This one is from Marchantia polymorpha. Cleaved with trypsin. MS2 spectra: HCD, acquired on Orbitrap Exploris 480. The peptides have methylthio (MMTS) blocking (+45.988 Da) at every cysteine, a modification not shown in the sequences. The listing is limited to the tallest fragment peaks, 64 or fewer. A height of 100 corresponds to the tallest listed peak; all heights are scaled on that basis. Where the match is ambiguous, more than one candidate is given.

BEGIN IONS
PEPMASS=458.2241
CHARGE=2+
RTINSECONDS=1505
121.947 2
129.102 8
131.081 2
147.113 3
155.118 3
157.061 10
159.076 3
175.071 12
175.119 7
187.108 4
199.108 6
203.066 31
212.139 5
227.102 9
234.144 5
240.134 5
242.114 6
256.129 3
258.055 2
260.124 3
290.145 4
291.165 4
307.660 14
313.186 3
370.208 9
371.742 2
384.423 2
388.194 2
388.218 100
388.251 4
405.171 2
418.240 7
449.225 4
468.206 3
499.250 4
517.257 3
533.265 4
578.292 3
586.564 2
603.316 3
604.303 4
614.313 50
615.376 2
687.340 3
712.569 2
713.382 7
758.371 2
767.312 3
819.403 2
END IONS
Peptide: SDVPEPGSK
Certainty: secure, 99%
Modified residues: none; Elemental formula: C38H62N10O16; Backbone bonds with an ion: 7 of 8; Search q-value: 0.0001; Neutral mass: 914.434 Da
Matched peaks: 129.102 -> y1-18, 147.113 -> y1, 175.071 -> a2, 199.108 -> int(PE-28), 203.066 -> b2, 227.102 -> int(PE), 234.144 -> y2, 242.114 -> int(PGS), 291.165 -> y3, 307.660 -> y6^2, 370.208 -> y4-18, 388.218 -> y4, 468.206 -> int(PEPGS), 499.250 -> y5-18, 517.257 -> y5, 614.313 -> y6, 713.382 -> y7